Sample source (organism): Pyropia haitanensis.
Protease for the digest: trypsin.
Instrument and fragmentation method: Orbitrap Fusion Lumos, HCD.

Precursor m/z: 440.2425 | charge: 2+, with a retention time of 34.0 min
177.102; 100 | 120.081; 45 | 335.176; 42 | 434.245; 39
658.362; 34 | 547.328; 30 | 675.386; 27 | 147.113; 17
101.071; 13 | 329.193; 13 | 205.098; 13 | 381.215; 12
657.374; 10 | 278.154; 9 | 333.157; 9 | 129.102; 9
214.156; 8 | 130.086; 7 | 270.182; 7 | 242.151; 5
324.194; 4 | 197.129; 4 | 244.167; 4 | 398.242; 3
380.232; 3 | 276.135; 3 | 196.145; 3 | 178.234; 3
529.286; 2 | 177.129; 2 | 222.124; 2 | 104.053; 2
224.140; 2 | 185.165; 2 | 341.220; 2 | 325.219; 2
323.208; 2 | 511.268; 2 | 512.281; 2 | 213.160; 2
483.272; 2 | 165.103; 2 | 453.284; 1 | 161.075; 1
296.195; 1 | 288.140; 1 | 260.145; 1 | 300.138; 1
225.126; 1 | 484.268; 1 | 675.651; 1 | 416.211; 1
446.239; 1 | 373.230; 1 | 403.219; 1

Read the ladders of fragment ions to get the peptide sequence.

From precursor m/z 440.2425 and charge 2+, the neutral mass comes to 878.470 Da.

In the y series, reading runs from the C-terminus and begins at water plus a proton (19.018):
y1 147.113: +128.095 = K
y2 278.154: +131.041 = M
y3 335.176: +57.022 = G
y4 434.245: +99.069 = V
y5 547.328: +113.083 = L/I
y6 675.386: +128.058 = Q
Final y -> MH+: 204.09 = possibly F + G (order not shown)

Series: b; read from: N-terminus; start: a proton (1.007):
b2 205.098: +204.091 = possibly F + G (order not shown)
b3 333.157: +128.059 = Q
b4 446.239: +113.082 = L/I

So far the sequence reads [204.091 Da]QLVGMK, with masses in place of the unread parts. L stands for leucine or isoleucine, which have the same mass.

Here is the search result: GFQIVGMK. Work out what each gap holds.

GF weighs 204.090, for the gap of 204.091.
Its calculated mass is 878.468 Da, and the precursor gives 878.470.

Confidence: 0.99
Annotated peaks: a2 = 177.102, immonium F = 120.081, y3 = 335.176, y4 = 434.245, y6-NH3 = 658.362, y5 = 547.328, y6 = 675.386, y1 = 147.113, immonium Q = 101.071, b2 = 205.098, y2 = 278.154, b3 = 333.157, y1-H2O = 129.102, int QI-CO = 214.156, y1-NH3 = 130.086, int IVG = 270.182, int QI = 242.151, int QIVG = 398.242, int FQ = 276.135, immonium M = 104.053, int IV-CO = 185.165, int QIV = 341.220, int IV = 213.160, int VGM = 288.140, y2-H2O = 260.145, b4 = 446.239, y7-NH3++ = 403.219